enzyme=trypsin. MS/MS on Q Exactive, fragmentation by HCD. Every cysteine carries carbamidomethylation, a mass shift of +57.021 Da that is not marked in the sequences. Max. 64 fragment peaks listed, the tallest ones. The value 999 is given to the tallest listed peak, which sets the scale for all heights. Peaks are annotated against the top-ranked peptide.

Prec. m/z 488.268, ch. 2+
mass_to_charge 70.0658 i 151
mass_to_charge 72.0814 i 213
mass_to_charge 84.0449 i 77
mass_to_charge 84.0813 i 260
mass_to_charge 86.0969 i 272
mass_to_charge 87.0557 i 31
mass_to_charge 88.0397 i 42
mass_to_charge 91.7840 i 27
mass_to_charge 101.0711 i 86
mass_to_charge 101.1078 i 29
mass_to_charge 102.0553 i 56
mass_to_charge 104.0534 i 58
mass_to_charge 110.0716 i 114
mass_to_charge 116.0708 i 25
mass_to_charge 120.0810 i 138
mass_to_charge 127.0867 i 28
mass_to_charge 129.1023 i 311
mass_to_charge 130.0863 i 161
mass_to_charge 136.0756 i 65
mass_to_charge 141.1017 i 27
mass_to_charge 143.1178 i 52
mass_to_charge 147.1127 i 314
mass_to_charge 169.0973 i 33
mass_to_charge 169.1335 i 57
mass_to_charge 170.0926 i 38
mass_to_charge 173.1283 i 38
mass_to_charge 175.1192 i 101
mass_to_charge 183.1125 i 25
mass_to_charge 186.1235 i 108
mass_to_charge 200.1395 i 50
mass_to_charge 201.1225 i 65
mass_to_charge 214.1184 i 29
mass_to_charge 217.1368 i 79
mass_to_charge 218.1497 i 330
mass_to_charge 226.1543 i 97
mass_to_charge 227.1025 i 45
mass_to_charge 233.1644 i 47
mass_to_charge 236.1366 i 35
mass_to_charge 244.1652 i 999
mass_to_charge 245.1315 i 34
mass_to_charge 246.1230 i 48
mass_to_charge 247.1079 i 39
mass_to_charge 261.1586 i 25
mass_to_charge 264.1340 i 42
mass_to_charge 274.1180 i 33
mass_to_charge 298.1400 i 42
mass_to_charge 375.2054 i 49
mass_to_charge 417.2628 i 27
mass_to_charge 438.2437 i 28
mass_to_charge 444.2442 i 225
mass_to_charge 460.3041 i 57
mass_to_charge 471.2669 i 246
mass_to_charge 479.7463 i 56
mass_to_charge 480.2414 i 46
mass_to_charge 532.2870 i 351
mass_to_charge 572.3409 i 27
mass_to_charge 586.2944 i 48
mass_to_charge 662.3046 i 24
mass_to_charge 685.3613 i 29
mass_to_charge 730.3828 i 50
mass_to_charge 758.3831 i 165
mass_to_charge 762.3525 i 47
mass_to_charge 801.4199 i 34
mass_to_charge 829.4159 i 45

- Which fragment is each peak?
  147.1127 -> y1, 218.1497 -> y2, 444.2442 -> y4, 261.1586 -> b2, 417.2628 -> b3, 532.2870 -> b4, 758.3831 -> b6, 829.4159 -> b7, 129.1023 -> y1-H2O, 130.0863 -> y1-NH3, 200.1395 -> y2-H2O, 201.1225 -> y2-NH3, 233.1644 -> a2, 730.3828 -> a6, 801.4199 -> a7, 298.1400 -> internal-PEA, 70.0658 -> Imm-P, 84.0449 -> Imm-E-H2O, 84.0813 -> Imm-K-NH3, 86.0969 -> Imm-L/I, 88.0397 -> Imm-D, 101.1078 -> Imm-K, 102.0553 -> Imm-E, 120.0810 -> Imm-F

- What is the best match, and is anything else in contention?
  - FLRDPEAK [99%]

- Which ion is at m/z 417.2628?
  The ion at m/z 417.2628 is b3, corresponding to the first 3 residues (FLR), charge 1+.

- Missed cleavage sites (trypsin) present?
  The missed-cleavage count is 1, with no cut after R3.